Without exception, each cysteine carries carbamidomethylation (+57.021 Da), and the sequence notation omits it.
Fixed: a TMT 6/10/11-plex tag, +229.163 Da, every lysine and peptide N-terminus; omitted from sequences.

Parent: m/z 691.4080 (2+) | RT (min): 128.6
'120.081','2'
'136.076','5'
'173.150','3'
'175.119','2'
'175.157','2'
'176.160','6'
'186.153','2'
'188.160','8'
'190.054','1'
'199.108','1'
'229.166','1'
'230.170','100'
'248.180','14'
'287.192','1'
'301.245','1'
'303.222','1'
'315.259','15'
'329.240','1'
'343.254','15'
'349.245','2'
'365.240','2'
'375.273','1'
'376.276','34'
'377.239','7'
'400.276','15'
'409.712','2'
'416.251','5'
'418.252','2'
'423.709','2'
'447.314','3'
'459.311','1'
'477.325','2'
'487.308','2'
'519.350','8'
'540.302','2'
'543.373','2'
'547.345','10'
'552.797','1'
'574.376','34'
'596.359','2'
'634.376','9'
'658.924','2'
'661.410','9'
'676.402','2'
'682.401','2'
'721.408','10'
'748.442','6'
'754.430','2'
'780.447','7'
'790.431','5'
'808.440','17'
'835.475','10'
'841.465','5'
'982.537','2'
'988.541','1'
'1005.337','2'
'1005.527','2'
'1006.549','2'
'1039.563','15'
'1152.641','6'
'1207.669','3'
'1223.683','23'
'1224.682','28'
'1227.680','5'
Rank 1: LGFSSSPTK - almost certain
Error: -0.3 ppm
Taxon: Homo sapiens
Order not shown by the fragments: none
Peak labels: whole tag (230.170), y1 (376.276), y3 (574.376), b6 (808.440), b1 (343.254), y8 (1039.563), b2 (400.276), a1 (315.259), b5 (721.408), y6 (835.475), b3 (547.345), b4 (634.376), y4 (661.410), a3 (519.350), a6 (780.447), y5 (748.442), b6-18 (790.431), y2 (477.325), parent-18(2+) (682.401), y7 (982.537), imm(F) (120.081), b8 (1006.549), y2-18 (459.311), internal PT (199.108)

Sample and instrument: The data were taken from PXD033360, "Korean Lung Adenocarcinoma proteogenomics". The sample was obtained from Homo sapiens. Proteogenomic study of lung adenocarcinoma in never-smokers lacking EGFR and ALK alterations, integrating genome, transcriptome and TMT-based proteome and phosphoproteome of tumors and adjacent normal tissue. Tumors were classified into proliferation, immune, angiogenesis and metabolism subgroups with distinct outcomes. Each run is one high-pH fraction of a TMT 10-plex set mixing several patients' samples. Experimental condition: material: lung tissue; clinical group: never-smoker lung adenocarcinoma without EGFR or ALK alteration; extract: tryptic peptides, high-pH reversed-phase fraction, global proteome; fraction: 22. The sample was digested using trypsin. Run on Q Exactive, fragmented with HCD.